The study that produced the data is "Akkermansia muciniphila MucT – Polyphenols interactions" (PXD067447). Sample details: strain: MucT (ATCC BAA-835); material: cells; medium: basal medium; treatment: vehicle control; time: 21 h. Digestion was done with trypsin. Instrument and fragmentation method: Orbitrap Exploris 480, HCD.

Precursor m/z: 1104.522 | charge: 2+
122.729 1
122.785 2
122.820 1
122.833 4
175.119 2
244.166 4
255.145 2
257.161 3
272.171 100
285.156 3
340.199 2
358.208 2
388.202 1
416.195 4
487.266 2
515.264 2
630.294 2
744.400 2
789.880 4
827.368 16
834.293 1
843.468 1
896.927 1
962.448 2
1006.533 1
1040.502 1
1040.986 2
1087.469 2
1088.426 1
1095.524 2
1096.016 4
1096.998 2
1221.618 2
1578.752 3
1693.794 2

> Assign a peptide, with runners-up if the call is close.
AGGVMVDGGNESQYVRTENPK
Match confidence: 0.99

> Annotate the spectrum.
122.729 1 unknown
122.785 2 unknown
122.820 1 unknown
122.833 4 unknown
175.119 2 unknown
244.166 4 y2
255.145 2 unknown
257.161 3 a4
272.171 100 unknown
285.156 3 b4
340.199 2 y3-H2O
358.208 2 y3
388.202 1 a5
416.195 4 b5
487.266 2 unknown
515.264 2 b6
630.294 2 b7
744.400 2 y6
789.880 4 y14 2+
827.368 16 unknown
834.293 1 unknown
843.468 1 y7
896.927 1 y16 2+
962.448 2 y17 2+
1006.533 1 y8
1040.502 1 y19 2+
1040.986 2 unknown
1087.469 2 unknown
1088.426 1 unknown
1095.524 2 prec-H2O 2+
1096.016 4 prec-NH3 2+
1096.998 2 unknown
1221.618 2 y10
1578.752 3 y14
1693.794 2 y15

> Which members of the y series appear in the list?
y2, y3, y6, y7, y8, y10, y14, y15, y16, y17 and y19.

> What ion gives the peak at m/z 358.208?
The ion y3 accounts for m/z 358.208: the last 3 residues (NPK), charge 1+.

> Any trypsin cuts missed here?
Cleavage was missed after R16, for a total of 1.

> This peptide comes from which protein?
DUF362 domain-containing protein (Amuc_0961, B2UQQ8), residues 114 to 134.